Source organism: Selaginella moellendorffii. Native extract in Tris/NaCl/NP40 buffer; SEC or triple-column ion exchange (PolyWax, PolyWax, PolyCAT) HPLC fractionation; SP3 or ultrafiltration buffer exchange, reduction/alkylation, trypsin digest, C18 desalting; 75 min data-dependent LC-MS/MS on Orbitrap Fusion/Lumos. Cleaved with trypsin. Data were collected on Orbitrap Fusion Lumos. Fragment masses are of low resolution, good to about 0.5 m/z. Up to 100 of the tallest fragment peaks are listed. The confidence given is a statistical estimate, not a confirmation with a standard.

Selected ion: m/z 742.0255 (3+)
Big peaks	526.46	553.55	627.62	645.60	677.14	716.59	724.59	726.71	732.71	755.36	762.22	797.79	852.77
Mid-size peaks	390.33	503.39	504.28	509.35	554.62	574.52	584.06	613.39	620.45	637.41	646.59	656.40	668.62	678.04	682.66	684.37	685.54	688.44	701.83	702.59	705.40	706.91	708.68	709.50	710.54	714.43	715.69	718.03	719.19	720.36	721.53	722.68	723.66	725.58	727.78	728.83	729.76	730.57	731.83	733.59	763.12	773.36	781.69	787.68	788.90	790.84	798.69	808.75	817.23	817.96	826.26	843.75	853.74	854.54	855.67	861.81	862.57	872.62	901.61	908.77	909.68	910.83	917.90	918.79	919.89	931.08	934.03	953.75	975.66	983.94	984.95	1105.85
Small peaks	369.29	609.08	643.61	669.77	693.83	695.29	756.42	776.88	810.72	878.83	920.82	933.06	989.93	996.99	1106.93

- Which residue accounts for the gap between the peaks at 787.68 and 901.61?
  Delta = 113.93; match: asparagine (N) (residue mass 114.04).

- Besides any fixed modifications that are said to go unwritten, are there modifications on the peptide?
  The answer is no.

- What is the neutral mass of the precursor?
  With 1.00728 as the proton mass, (m/z − 1.00728) × 3 = 2223.055 Da.

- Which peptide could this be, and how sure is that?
  EEQDEAAVVSHQNAAAAIASGR (99%)

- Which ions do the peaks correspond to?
  390.33 → y4
503.39 → y5
574.52 → y6
645.60 → y7
716.59 → y8
787.68 → y9
901.61 → y10
584.06 → y12 2+
627.62 → y13 2+
677.14 → y14 2+
726.71 → y15 2+
762.22 → y16 2+
797.79 → y17 2+
919.89 → y19 2+
983.94 → y20 2+
773.36 → b7
872.62 → b8
790.84 → b15 2+
826.26 → b16 2+
861.81 → b17 2+
953.75 → b19 2+
369.29 → b3-H2O
854.54 → b8-H2O
646.59 → y7 M+1